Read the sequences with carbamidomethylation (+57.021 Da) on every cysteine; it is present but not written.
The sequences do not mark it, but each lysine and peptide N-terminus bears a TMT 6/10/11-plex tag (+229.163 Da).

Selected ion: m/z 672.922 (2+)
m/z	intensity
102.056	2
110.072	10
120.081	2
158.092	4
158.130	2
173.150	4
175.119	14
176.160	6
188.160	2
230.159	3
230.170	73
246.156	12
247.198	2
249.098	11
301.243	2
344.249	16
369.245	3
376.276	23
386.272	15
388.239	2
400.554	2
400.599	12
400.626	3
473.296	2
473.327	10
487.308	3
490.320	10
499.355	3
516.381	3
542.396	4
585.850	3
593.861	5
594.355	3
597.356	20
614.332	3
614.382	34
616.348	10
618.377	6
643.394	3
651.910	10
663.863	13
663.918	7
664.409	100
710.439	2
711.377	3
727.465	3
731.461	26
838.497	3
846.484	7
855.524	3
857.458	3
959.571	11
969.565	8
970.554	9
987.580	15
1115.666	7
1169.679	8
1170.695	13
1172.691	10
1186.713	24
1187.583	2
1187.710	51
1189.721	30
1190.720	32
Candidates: {"RLDIQNK": "99%"}
Modified residues: only the fixed ones; Calculated monoisotopic mass: 1343.8291 Da; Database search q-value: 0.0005; Order taken from the database: none
What each peak is: y1 (376.276), y2 (490.320), y3 (618.377), y4 (731.461), y5 (846.484), y6 (959.571), b1 (386.272), b2 (499.355), b3 (614.382), b4 (727.465), b5 (855.524), b6 (969.565), y2-NH3 (473.296), b3-NH3 (597.356), b4-NH3 (710.439), b5-NH3 (838.497), prec-H2O++ (663.918), prec-NH3++ (664.409), whole tag (230.170)

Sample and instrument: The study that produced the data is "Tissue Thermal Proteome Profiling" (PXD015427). The sample material stems from Rattus norvegicus. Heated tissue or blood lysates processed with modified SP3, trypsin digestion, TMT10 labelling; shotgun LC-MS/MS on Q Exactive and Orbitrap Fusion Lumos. Protease: trypsin. Fragmentation mode: HCD.